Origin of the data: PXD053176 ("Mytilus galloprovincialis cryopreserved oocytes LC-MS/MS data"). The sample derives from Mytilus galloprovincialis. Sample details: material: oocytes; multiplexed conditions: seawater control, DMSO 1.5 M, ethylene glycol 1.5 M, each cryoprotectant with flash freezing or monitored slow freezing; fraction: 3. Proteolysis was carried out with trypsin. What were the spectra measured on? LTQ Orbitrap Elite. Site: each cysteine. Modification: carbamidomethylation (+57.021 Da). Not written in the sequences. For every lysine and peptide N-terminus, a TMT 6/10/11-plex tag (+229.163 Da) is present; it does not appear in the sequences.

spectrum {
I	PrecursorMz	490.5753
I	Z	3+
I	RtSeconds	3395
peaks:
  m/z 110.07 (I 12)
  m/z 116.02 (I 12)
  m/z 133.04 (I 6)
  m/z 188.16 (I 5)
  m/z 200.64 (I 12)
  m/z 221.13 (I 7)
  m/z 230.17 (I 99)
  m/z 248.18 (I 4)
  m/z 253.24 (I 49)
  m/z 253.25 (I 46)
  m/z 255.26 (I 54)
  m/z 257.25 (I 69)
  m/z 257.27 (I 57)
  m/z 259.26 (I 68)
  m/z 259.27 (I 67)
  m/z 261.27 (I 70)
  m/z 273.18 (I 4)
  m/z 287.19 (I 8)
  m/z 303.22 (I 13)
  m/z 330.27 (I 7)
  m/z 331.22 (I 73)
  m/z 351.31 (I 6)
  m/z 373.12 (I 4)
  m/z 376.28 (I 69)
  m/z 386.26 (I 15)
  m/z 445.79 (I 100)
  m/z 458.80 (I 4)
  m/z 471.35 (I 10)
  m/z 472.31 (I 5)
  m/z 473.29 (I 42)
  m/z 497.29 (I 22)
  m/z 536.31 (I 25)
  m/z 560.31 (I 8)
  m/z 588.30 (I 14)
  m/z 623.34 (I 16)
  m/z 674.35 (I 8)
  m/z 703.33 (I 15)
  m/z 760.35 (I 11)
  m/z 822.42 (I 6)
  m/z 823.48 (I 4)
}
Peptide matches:
#1 TPCDGSSCK (prob. 0.99)
Modified residues: only the fixed ones
Elemental formula: C53[13C]8H102N14[15N]2O21S2
Theoretical neutral mass: 1468.7056 Da
Precursor mass error: -1.0 ppm
Explained intensity: 31%
Backbone bonds with an ion: 7 of 8
Taxon: Mytilus galloprovincialis
Residues whose order the peaks leave open: P2-C3
Annotated peaks:
intact tag	230.17
b1+	331.22
y1+	376.28
y2+	536.31
y3+	623.34
b4+	703.33
b3+	588.30
a1+	303.22
b5+	760.35
a3+	560.31
Imm-C(cam)	133.04
int. PCD	373.12